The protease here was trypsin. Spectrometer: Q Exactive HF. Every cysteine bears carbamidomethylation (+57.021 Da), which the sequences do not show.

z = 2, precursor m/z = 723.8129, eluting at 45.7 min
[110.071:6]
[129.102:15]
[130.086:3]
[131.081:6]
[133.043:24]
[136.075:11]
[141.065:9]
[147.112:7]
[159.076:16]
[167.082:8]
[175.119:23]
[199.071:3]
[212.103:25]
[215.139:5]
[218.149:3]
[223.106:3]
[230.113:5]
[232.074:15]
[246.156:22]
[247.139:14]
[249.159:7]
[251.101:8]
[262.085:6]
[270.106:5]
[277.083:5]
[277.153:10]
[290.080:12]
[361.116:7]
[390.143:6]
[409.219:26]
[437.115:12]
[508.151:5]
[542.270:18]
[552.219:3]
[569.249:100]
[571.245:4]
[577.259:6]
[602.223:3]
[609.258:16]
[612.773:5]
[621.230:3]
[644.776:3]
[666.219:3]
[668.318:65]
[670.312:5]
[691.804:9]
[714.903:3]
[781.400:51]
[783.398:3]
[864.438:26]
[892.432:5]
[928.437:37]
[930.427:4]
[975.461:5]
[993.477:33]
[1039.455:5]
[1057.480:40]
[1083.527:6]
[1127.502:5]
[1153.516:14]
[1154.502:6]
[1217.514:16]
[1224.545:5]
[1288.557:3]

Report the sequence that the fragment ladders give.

Precursor at m/z 723.8129 and 2+, hence neutral mass 1445.611 Da.

The y series is read from the C-terminus and starts from water plus a proton (19.018):
y1 175.119: +156.101 = R
y2 246.156: +71.037 = A
y3 409.219: +163.063 = Y
y4 569.249: +160.030 = C(+57.02)
y5 668.318: +99.069 = V
y6 781.400: +113.082 = L/I
y7 928.437: +147.037 = M(+15.99)
y8 1057.480: +129.043 = E
y9 1217.514: +160.034 = C(+57.02)
y10 1288.557: +71.043 = A
From: last y ion; to: whole peptide (MH+); difference: 158.06 = maybe A + S, or G + T; order not shown

The b series is read from the N-terminus and starts from a proton (1.007):
b2 159.076: +158.069 = maybe A + S, or G + T; order not shown
b3 230.113: +71.037 = A
b4 390.143: +160.030 = C(+57.02)
b6 666.219: +276.076 = maybe E + M(+15.99); order not shown

Combined: [158.069 Da]ACEM(ox)LVCYAR. These steps give only the mass of each gap. I and L are not distinguished.

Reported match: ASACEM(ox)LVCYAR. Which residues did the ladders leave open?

158.069 = AS (calculated 158.069)
Total: 1445.610 Da calculated, 1445.611 Da from the precursor.

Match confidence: 0.99
Ions assigned: 131.081 [a(2)]; 133.043 [imm. C(cam)]; 136.075 [imm. Y]; 141.065 [b(2)-18]; 159.076 [b(2)]; 175.119 [y(1)]; 212.103 [b(3)-18]; 230.113 [b(3)]; 232.074 [AC internal]; 246.156 [y(2)]; 262.085 [CE-28 internal]; 277.083 [EM(ox) internal]; 290.080 [CE internal]; 361.116 [ACE internal]; 390.143 [b(4)]; 409.219 [y(3)]; 437.115 [CEM(ox) internal]; 508.151 [ACEM(ox) internal]; 552.219 [y(4)-17]; 569.249 [y(4)]; 577.259 [y(9)-64^2]; 602.223 [b(6)-64]; 609.258 [y(9)^2]; 612.773 [y(10)-64^2]; 644.776 [y(10)^2]; 666.219 [b(6)]; 668.318 [y(5)]; 781.400 [y(6)]; 864.438 [y(7)-64]; 928.437 [y(7)]; 993.477 [y(8)-64]; 1057.480 [y(8)]; 1153.516 [y(9)-64]; 1217.514 [y(9)]; 1224.545 [y(10)-64]; 1288.557 [y(10)]